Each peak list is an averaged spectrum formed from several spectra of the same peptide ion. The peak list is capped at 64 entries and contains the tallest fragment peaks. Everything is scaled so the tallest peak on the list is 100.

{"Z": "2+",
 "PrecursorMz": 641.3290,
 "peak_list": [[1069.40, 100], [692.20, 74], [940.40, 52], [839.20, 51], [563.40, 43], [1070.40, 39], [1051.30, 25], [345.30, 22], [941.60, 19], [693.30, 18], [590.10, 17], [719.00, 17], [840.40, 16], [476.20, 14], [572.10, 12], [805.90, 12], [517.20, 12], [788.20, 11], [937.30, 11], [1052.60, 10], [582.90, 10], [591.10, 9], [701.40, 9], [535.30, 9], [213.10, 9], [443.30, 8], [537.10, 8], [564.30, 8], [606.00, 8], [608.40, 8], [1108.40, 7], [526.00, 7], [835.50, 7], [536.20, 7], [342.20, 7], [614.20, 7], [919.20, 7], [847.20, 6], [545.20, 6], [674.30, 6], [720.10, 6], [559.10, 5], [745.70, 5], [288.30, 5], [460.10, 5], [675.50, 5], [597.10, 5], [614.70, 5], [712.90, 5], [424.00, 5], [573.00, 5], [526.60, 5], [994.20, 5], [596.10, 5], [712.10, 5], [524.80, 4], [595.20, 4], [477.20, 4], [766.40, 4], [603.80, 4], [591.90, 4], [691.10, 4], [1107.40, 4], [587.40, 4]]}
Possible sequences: {"VIETFESMGLR": "very high, 99%"}
Mods: none; Formula: C56H92N14O18S; Cleavages seen: 9 of 10; Protein: Probable zinc protease PqqL (pqqL, P31828); Residues whose order the peaks leave open: V1-I2
Identified fragments: 345.30 is y3 | 476.20 is y4 | 563.40 is y5 | 692.20 is y6 | 839.20 is y7 | 940.40 is y8 | 1069.40 is y9 | 535.30 is y9++ | 213.10 is b2 | 342.20 is b3 | 443.30 is b4 | 590.10 is b5 | 937.30 is b8 | 994.20 is b9 | 1107.40 is b10 | 545.20 is y5-H2O | 674.30 is y6-H2O | 1051.30 is y9-H2O | 582.90 is y10-H2O++ | 572.10 is b5-H2O | 701.40 is b6-H2O | 788.20 is b7-H2O | 919.20 is b8-H2O | 477.20 is y4 M+1 | 564.30 is y5 M+1 | 573.00 is b5-H2O M+1 | 591.10 is b5 M+1 | 693.30 is y6 M+1 | 941.60 is y8 M+1 | 1070.40 is y9 M+1

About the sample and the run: This sample is of Escherichia coli origin. The spectra were recorded with CID fragmentation. Fragment tolerance: 0.5 m/z.